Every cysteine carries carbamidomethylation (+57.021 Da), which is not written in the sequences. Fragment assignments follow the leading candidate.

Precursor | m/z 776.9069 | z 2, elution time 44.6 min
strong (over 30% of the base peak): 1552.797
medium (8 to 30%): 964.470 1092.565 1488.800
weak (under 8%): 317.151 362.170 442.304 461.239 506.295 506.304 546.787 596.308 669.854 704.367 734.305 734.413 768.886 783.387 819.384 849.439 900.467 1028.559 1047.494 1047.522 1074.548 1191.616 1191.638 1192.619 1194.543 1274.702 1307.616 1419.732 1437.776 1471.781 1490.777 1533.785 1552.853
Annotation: 362.170 (b3); 442.304 (y4-CH4SO); 461.239 (b4); 506.304 (y4); 546.787 (y9++); 596.308 (y10++); 669.854 (y11++); 704.367 (b6); 734.413 (y6); 819.384 (b7); 849.439 (y7); 900.467 (y8-CH4SO); 964.470 (y8); 1028.559 (y9-CH4SO); 1047.494 (b9); 1074.548 (y9-H2O); 1092.565 (y9); 1191.638 (y10); 1194.543 (b10); 1274.702 (y11-CH4SO); 1307.616 (b11); 1419.732 (y12-H2O); 1437.776 (y12); 1552.797 (precursor)
Best match: DVFVKDDIDM[Oxidation]LVK [0.99]
PTMs: oxidation on M10
Precursor error: +8.9 ppm
Cleavages seen: 10 of 12
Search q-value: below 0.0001
Order taken from the database: I8-D9, V12-K13

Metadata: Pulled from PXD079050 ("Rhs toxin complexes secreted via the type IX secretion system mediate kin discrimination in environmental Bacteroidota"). Derived from Chryseobacterium nematophagum. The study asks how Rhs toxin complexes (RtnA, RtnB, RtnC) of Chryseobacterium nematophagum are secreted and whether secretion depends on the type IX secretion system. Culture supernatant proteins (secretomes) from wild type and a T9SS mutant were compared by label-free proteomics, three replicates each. Experimental condition: material: culture supernatant (secreted proteins); time: overnight culture; extract: TCA precipitation. Digestion protease: trypsin. MS instrument: timsTOF HT.